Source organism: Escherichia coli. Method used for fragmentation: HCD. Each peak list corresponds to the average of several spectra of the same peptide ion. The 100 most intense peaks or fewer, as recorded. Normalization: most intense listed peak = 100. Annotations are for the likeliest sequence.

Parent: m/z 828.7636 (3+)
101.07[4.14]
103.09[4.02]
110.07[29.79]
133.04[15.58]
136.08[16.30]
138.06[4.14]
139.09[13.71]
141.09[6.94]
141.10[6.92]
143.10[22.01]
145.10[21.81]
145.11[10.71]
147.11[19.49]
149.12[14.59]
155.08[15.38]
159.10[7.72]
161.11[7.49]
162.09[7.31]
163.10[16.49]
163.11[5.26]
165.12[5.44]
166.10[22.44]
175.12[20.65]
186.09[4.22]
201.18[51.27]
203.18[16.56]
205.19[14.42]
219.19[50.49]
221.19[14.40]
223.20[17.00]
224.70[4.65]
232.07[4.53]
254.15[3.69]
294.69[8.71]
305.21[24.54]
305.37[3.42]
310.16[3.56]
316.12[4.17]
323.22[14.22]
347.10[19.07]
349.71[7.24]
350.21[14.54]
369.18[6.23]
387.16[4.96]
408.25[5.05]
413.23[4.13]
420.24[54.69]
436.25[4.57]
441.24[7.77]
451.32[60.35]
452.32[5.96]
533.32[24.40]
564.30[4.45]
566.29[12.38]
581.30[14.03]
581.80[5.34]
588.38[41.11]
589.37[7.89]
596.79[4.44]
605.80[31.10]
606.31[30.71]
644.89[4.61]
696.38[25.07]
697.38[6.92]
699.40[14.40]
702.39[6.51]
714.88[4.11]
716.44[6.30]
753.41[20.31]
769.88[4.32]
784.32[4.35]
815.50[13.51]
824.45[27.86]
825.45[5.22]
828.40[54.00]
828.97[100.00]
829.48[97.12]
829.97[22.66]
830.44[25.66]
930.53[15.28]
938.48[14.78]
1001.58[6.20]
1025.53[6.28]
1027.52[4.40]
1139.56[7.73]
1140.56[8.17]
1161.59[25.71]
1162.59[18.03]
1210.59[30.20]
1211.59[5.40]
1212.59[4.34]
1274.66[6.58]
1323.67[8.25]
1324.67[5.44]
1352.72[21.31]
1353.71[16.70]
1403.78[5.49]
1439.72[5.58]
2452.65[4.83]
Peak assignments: {"101.07": "immonium Q", "110.07": "immonium H", "133.04": "immonium C(cam)", "136.08": "immonium Y", "186.09": "NA internal", "232.07": "C[+57.0215]A internal", "294.69": "y2²⁺", "305.21": "cleaved tag", "316.12": "GGSN internal", "347.10": "C[+57.0215]AD internal", "350.21": "y3-NH3²⁺", "408.25": "y4²⁺", "420.24": "b1", "451.32": "y1", "452.32": "y1 M+1", "533.32": "b2", "581.30": "y7²⁺", "581.80": "y7²⁺ M+1", "588.38": "y2", "589.37": "y2 M+1", "696.38": "b3", "697.38": "b3 M+1", "699.40": "y3-NH3", "716.44": "y3", "753.41": "b4", "815.50": "y4", "824.45": "b5", "825.45": "b5 M+1", "930.53": "y5", "938.48": "b7", "1001.58": "y6", "1025.53": "b8", "1139.56": "b9", "1140.56": "b9 M+1", "1161.59": "y7", "1162.59": "y7 M+1", "1210.59": "b10", "1211.59": "b10 M+1", "1212.59": "b10 M+2", "1274.66": "y8", "1323.67": "b11", "1324.67": "b11 M+1"}
Call: [+304.2054]-DLYGAGGSNAIC[+57.0215]ADVQHK[+304.2054]
Chance of being right: 99%
Other possibilities: none
Modifications: an iTRAQ 8-plex tag on the N-terminus, carbamidomethylation on C12 and an iTRAQ 8-plex tag on K18
Calculated mass: 2483.2688 Da
Share of listed intensity explained: 41%